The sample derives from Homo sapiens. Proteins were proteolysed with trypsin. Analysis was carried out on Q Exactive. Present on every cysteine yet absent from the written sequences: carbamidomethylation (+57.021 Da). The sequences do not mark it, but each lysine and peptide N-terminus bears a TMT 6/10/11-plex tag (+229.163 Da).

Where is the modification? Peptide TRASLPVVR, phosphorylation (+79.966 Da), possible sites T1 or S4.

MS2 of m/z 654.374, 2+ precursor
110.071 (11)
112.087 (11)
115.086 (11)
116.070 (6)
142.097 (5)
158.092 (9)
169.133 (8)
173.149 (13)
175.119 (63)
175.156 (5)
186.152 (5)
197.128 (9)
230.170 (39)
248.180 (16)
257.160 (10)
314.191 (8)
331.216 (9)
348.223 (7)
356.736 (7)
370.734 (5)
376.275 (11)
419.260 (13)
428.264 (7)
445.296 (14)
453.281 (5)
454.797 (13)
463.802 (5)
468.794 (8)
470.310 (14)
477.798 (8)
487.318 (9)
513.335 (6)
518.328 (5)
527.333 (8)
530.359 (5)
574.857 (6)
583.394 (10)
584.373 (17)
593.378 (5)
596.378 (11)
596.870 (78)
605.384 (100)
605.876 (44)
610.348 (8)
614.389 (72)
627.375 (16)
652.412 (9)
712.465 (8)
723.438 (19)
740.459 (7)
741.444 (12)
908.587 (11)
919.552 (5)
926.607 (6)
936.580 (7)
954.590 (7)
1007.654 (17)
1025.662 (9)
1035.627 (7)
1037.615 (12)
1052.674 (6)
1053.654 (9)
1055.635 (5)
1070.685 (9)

Localized to S4: TRAS(ph)LPVVR. For b1 at 331.216 and b2 at 487.318, S4 gives a match and placement on T1 gives none.

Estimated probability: 0.99
Peak annotations: 112.087 imm(R-NH3), 158.092 y1-NH3, 175.119 y1, 230.170 intact tag, 257.160 y2-NH3, 314.191 b4-H3PO4++, 331.216 b1, 370.734 b5-H3PO4++, 419.260 b6-H3PO4++, 453.281 y4-NH3, 468.794 b7-H3PO4++, 470.310 y4, 487.318 b2, 518.328 b8-H3PO4++, 530.359 a3, 583.394 y5, 605.384 parent-H3PO4++, 627.375 b4-H3PO4, 652.412 y6-H3PO4, 740.459 b5-H3PO4, 936.580 b7-H3PO4